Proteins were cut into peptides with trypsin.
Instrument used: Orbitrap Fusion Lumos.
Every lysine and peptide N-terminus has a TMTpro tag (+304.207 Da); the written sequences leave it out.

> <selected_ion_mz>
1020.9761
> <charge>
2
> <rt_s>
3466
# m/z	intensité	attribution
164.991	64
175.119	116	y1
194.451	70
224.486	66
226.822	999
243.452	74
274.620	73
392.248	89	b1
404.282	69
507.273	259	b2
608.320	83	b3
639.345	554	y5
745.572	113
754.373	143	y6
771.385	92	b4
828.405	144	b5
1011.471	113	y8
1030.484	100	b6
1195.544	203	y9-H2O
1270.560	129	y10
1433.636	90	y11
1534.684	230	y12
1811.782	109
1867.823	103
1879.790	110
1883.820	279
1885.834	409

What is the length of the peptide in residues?
It has 14 residues.

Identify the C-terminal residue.
Arginine (R).

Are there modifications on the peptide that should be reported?
Yes, report oxidation on W6.

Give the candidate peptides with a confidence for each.
SDTYGW[+15.9949]QEDSTYIR, probability 90%

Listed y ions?
y1, y5, y6, y8, y10, y11 and y12.

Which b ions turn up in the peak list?
b1, b2, b3, b4, b5 and b6.

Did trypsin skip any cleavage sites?
The peptide contains none.

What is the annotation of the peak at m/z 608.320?
The peak at m/z 608.320 is the ion b3, which here means the first 3 residues (SDT), charge 1+.